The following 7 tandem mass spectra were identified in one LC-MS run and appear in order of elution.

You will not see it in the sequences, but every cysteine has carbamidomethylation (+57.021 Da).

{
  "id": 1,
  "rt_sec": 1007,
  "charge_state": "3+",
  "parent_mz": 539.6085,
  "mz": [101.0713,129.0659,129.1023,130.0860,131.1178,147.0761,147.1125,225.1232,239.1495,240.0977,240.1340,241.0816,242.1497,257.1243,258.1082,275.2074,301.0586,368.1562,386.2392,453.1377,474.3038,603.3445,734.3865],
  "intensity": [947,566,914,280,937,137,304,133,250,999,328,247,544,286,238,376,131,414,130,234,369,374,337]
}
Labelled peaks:
* 147.1125 = y1+ +K
* 275.2074 = y2+ +K
* 474.3038 = y4+ +AQ
* 603.3445 = y5+ +E
* 734.3865 = y6+ +M
* 242.1497 = b2+ +LQ
* 129.1023 = y1-H2O+
* 130.0860 = y1-NH3+
* 386.2392 = y3-NH3+
* 225.1232 = b2-NH3+
* 101.0713 = Imm-Q
Hits:
1) LQEQQQQMEAQKK: 0.99
Formula: C66H113N21O24S; Precursor mass error: +3.0 ppm; Intensity explained: 50%; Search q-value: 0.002

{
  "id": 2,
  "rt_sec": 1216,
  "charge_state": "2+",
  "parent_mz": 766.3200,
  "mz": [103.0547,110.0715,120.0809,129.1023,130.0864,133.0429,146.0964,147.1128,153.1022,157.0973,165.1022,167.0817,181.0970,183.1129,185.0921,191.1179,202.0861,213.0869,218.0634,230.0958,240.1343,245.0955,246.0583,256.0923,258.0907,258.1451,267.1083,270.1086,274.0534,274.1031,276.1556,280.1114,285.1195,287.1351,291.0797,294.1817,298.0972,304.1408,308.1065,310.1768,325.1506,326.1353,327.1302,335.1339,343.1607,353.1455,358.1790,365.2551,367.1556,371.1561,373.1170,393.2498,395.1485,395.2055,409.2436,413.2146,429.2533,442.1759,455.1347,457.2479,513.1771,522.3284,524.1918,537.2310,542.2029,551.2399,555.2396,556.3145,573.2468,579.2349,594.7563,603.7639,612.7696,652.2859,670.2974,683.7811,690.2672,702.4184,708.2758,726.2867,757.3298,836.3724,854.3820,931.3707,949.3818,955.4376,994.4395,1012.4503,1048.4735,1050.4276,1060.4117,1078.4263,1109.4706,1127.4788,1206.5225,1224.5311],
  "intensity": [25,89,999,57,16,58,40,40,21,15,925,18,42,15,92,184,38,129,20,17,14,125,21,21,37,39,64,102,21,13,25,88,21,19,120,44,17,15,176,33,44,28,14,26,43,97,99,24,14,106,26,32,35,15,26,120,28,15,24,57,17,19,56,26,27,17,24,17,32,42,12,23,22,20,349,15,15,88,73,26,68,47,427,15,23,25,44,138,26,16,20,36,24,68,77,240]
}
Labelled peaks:
* 147.1128 = y1+ +K
* 276.1556 = y2+ +E
* 413.2146 = y3+ +H
* 573.2468 = y4+ +C
* 670.2974 = y5+ +P
* 757.3298 = y6+ +S
* 854.3820 = y7+ +P
* 955.4376 = y8+ +T
* 1012.4503 = y9+ +G
* 1127.4788 = y10+ +D
* 1224.5311 = y11+ +P
* 612.7696 = y11++
* 308.1065 = b2+ +FC
* 129.1023 = y1-H2O+
* 130.0864 = y1-NH3+
* 258.1451 = y2-H2O+
* 395.2055 = y3-H2O+
* 555.2396 = y4-H2O+
* 652.2859 = y5-H2O+
* 836.3724 = y7-H2O+
* 994.4395 = y9-H2O+
* 1109.4706 = y10-H2O+
* 1206.5225 = y11-H2O+
* 603.7639 = y11-H2O++
* 683.7811 = y12-H2O++
* 280.1114 = a2+
* 157.0973 = PS-CO internal
* 167.0817 = PS-H2O internal
* 185.0921 = PS internal
* 213.0869 = PD internal
* 230.0958 = CP-CO internal
* 256.0923 = DGT-H2O internal
* 258.0907 = CP internal
* 267.1083 = HE internal
* 270.1086 = PDG internal
* 274.1031 = DGT internal
* 298.0972 = CH internal
* 343.1607 = GTPS internal
* 371.1561 = PDGT internal
* 373.1170 = CPD internal
* 395.1485 = PCH internal
* 442.1759 = PSPC internal
* 524.1918 = PCHE internal
* 579.2349 = PSPCH internal
* 708.2758 = PSPCHE internal
* 110.0715 = Imm-H
* 120.0809 = Imm-F
* 133.0429 = Imm-C(cam)
Hits:
1) FCPDGTPSPCHEK: 0.99
Formula: C64H94N18O22S2; Precursor mass error: +1.5 ppm; Intensity explained: 62%; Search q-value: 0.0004; Source protein: Cartilage oligomeric matrix protein (COMP, F6U3D3); Location: 232-244

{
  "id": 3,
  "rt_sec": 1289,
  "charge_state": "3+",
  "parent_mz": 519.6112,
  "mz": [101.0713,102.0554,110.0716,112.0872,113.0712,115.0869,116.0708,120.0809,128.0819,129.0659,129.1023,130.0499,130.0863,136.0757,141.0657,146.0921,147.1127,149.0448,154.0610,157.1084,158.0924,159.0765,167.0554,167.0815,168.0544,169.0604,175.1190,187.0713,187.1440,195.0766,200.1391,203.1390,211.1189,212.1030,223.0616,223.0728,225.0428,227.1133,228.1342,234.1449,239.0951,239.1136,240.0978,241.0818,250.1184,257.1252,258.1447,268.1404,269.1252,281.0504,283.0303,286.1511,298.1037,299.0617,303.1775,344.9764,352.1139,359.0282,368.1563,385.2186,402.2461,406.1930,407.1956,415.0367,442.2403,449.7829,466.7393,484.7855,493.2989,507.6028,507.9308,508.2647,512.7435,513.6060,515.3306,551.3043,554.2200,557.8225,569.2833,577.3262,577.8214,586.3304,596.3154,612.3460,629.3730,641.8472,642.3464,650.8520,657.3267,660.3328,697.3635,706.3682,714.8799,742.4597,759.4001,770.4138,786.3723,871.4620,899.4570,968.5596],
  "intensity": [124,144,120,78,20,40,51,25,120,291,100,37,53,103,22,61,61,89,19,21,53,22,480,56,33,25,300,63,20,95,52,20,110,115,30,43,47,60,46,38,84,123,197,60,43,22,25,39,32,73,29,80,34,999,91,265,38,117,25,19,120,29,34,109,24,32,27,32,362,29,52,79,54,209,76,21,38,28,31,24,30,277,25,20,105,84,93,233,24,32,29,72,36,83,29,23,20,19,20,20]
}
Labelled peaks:
* 175.1190 = y1+ +R
* 303.1775 = y2+ +Q
* 402.2461 = y3+ +V
* 515.3306 = y4+ +L
* 629.3730 = y5+ +N
* 742.4597 = y6+ +L
* 449.7829 = y7++ +R
* 493.2989 = y8++ +S
* 557.8225 = y9++ +E
* 586.3304 = y10++ +G
* 650.8520 = y11++ +E
* 714.8799 = y12++ +Q
* 257.1252 = b2+ +QQ
* 157.1084 = y1-H2O+
* 158.0924 = y1-NH3+
* 286.1511 = y2-NH3+
* 385.2186 = y3-NH3+
* 612.3460 = y5-NH3+
* 968.5596 = y8-NH3+
* 484.7855 = y8-NH3++
* 577.3262 = y10-H2O++
* 577.8214 = y10-NH3++
* 641.8472 = y11-H2O++
* 706.3682 = y12-NH3++
* 239.1136 = b2-H2O+
* 240.0978 = b2-NH3+
* 368.1563 = b3-H2O+
* 554.2200 = b5-H2O+
* 512.7435 = b9-H2O++
* 569.2833 = b10-H2O++
* 101.0713 = a1+
* 513.6060 = parent-H2O+++
* 102.0554 = Imm-E
* 112.0872 = Imm-R-NH3
* 642.3464 = y11-H2O++ 13C
Hits:
1) QQEGESRLNLVQR: 0.99
Formula: C63H109N23O23; Precursor mass error: +3.3 ppm; Intensity explained: 40%; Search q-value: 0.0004

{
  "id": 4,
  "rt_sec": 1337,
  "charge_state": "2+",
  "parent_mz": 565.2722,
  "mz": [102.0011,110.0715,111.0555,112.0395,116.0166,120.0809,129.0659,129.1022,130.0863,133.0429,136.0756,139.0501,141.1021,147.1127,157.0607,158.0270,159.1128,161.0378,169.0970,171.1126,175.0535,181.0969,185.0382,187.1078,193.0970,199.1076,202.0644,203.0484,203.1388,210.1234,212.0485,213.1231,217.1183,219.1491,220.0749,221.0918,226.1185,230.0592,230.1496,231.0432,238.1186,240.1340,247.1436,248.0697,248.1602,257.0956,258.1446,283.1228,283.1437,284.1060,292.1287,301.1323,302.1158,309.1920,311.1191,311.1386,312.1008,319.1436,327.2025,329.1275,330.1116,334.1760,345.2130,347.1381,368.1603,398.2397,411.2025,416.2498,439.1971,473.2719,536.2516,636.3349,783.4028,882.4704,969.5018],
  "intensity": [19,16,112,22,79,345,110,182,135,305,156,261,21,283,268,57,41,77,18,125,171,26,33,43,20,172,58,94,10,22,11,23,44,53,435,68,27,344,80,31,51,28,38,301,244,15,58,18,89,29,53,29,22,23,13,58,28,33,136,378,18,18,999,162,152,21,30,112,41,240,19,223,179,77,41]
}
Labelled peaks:
* 147.1127 = y1+ +K
* 248.1602 = y2+ +T
* 345.2130 = y3+ +P
* 416.2498 = y4+ +A
* 473.2719 = y5+ +G
* 636.3349 = y6+ +Y
* 783.4028 = y7+ +F
* 882.4704 = y8+ +V
* 969.5018 = y9+ +S
* 248.0697 = b2+ +CS
* 347.1381 = b3+ +V
* 129.1022 = y1-H2O+
* 130.0863 = y1-NH3+
* 230.1496 = y2-H2O+
* 327.2025 = y3-H2O+
* 398.2397 = y4-H2O+
* 230.0592 = b2-H2O+
* 329.1275 = b3-H2O+
* 133.0429 = a1+
* 220.0749 = a2+
* 319.1436 = a3+
* 129.0659 = GA internal
* 141.1021 = AP-CO internal
* 159.1128 = SV-CO internal
* 169.0970 = AP internal
* 171.1126 = PT-CO internal
* 181.0969 = PT-H2O internal
* 187.1078 = SV internal
* 193.0970 = YG-CO internal
* 199.1076 = PT internal
* 219.1491 = VF-CO internal
* 221.0918 = YG internal
* 226.1185 = GAP internal
* 247.1436 = VF internal
* 283.1437 = FY-CO internal
* 292.1287 = YGA internal
* 311.1386 = FY internal
* 334.1760 = SVF internal
* 368.1603 = FYG internal
* 439.1971 = FYGA internal
* 120.0809 = Imm-F
* 136.0756 = Imm-Y
Hits:
1) CSVFYGAPTK: 0.99
Formula: C51H76N12O15S; Precursor mass error: +2.2 ppm; Intensity explained: 79%; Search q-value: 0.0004; Source protein: C4a anaphylatoxin (LOC100059239, A0A9L0R7H5); Location: 1566-1575

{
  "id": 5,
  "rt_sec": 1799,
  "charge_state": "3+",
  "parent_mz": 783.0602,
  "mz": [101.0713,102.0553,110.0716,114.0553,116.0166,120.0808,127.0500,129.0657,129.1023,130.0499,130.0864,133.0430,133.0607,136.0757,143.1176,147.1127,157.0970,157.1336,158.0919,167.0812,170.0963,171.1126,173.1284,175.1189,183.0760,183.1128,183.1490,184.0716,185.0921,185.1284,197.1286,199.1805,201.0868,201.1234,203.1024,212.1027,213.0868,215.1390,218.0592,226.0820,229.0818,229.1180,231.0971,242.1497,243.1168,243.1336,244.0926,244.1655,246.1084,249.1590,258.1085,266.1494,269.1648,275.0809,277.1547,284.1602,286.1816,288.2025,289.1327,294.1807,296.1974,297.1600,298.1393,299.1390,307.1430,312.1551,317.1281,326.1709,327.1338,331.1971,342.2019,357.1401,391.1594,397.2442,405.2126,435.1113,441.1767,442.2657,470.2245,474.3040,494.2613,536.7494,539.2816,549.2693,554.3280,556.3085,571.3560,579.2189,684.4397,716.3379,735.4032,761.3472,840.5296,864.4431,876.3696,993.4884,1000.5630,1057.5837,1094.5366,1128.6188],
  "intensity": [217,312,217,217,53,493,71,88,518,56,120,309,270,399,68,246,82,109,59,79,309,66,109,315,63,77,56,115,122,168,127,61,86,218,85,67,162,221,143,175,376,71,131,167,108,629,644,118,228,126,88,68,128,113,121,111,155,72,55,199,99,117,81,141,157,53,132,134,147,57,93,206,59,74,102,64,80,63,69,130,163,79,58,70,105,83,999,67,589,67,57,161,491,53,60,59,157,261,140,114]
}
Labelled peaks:
* 175.1189 = y1+ +R
* 288.2025 = y2+ +L
* 474.3040 = y4+ +SV
* 571.3560 = y5+ +P
* 286.1816 = y5++
* 684.4397 = y6+ +L
* 840.5296 = y8+ +GV
* 1000.5630 = y9+ +C
* 1057.5837 = y10+ +G
* 1128.6188 = y11+ +A
* 201.1234 = b2+ +LS
* 442.2657 = b4+ +LQ
* 556.3085 = b5+ +N
* 716.3379 = b6+ +C
* 876.3696 = b7+ +C
* 158.0919 = y1-NH3+
* 554.3280 = y5-NH3+
* 183.1128 = b2-H2O+
* 296.1974 = b3-H2O+
* 539.2816 = b5-NH3+
* 173.1284 = a2+
* 258.1085 = EAG internal
* 266.1494 = PSV-H2O internal
* 275.0809 = GCG internal
* 284.1602 = PSV internal
* 317.1281 = CGV internal
* 397.2442 = VLPS internal
* 435.1113 = NCC internal
* 101.0713 = Imm-Q
* 102.0553 = Imm-E
* 133.0430 = Imm-C(cam)
Hits:
1) LSLQNCCLTEAGCGVLPSVLR: 0.99
Formula: C97H167N29O32S3; Precursor mass error: +4.0 ppm; Intensity explained: 35%; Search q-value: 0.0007; Source protein: Ribonuclease inhibitor (RNH1, A0A3Q2GW51); Location: 312-332

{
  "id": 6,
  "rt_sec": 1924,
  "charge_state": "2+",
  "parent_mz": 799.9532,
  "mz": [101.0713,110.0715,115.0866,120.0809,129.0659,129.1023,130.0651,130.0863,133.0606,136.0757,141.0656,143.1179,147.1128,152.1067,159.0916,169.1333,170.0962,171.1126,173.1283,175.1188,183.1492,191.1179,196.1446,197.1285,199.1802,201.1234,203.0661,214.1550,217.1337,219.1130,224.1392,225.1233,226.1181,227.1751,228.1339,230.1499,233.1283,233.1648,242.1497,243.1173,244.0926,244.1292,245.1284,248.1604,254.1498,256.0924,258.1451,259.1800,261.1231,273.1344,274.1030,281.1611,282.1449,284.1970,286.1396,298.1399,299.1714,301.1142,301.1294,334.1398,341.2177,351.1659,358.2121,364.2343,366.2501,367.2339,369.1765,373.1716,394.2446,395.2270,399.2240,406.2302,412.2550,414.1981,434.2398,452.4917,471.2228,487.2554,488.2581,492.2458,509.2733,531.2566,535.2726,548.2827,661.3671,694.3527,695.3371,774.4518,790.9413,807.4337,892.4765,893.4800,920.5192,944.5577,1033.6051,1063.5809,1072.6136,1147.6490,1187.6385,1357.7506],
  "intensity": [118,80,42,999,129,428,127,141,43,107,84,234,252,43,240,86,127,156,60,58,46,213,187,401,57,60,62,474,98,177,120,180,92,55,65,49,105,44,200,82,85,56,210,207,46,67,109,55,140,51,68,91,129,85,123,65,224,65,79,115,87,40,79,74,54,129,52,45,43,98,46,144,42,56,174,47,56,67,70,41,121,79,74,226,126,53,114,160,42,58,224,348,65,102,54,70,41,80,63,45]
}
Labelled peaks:
* 147.1128 = y1+ +K
* 248.1604 = y2+ +T
* 434.2398 = y3+ +W
* 548.2827 = y4+ +N
* 661.3671 = y5+ +L
* 774.4518 = y6+ +L
* 944.5577 = y8+ +GI
* 1072.6136 = y9+ +Q
* 1187.6385 = y10+ +D
* 1357.7506 = y12+ +GL
* 242.1497 = b2+ +QL
* 299.1714 = b3+ +G
* 412.2550 = b4+ +L
* 129.1023 = y1-H2O+
* 130.0863 = y1-NH3+
* 230.1499 = y2-H2O+
* 531.2566 = y4-NH3+
* 224.1392 = b2-H2O+
* 225.1233 = b2-NH3+
* 281.1611 = b3-H2O+
* 282.1449 = b3-NH3+
* 394.2446 = b4-H2O+
* 395.2270 = b4-NH3+
* 509.2733 = b5-H2O+
* 694.3527 = b7-H2O+
* 695.3371 = b7-NH3+
* 807.4337 = b8-H2O+
* 920.5192 = b9-H2O+
* 1033.6051 = b10-H2O+
* 1147.6490 = b11-H2O+
* 101.0713 = a1+
* 214.1550 = a2+
* 790.9413 = parent-H2O++
* 284.1970 = LGL internal
* 286.1396 = GLD internal
* 301.1142 = DQG internal
* 341.2177 = LLN internal
* 399.2240 = LGLD internal
* 414.1981 = GLDQ internal
* 159.0916 = Imm-W
Hits:
1) QLGLDQGILLNWTK: 0.99
Formula: C73H119N19O21; Precursor mass error: +5.7 ppm; Intensity explained: 43%; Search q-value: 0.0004; Source protein: Hexokinase-3 (HK3, F6Z3G9); Location: 615-628

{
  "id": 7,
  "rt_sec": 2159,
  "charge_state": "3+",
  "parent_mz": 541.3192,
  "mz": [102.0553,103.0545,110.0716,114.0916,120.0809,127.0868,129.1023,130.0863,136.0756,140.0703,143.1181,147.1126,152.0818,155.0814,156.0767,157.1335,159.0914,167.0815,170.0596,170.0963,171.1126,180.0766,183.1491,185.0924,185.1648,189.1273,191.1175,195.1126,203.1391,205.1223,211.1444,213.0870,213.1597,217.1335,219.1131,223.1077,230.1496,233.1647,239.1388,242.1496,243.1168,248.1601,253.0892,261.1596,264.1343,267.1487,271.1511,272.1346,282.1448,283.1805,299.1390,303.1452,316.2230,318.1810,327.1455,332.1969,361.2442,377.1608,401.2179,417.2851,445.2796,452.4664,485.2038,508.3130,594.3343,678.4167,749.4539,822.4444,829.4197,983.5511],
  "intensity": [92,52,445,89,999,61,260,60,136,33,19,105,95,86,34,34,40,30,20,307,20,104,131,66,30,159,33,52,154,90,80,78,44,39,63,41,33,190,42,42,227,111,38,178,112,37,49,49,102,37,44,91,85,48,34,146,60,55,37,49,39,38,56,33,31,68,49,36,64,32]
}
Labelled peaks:
* 147.1126 = y1+ +K
* 248.1601 = y2+ +T
* 361.2442 = y3+ +L
* 508.3130 = y4+ +F
* 678.4167 = y6+ +GI
* 749.4539 = y7+ +A
* 983.5511 = y9+ +SF
* 261.1596 = b2+ +IF
* 332.1969 = b3+ +A
* 445.2796 = b4+ +I
* 129.1023 = y1-H2O+
* 130.0863 = y1-NH3+
* 230.1496 = y2-H2O+
* 233.1647 = a2+
* 417.2851 = a4+
* 242.1496 = AGI internal
* 264.1343 = PPS-H2O internal
* 282.1448 = PPS internal
* 318.1810 = GIF internal
* 120.0809 = Imm-F
Hits:
1) IFAIPPSFAGIFLTK: 0.99
Formula: C82H124N16O18; Precursor mass error: +4.8 ppm; Intensity explained: 42%; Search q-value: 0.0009; Source protein: Ig mu chain C region (IGHM, A0A3Q2H908); Location: 351-365

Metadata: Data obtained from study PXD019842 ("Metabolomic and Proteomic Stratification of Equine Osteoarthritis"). Organism of origin: Equus caballus. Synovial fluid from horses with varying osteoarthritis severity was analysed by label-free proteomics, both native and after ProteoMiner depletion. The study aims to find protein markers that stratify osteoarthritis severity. Synovial fluid treated with hyaluronidase and filtered; native or ProteoMiner-depleted; trypsin (plus Lys-C for depleted) digestion; nanoLC Q Exactive, 60, 90 or 120 min gradients. For digestion, trypsin was used. Instrument of acquisition: Q Exactive.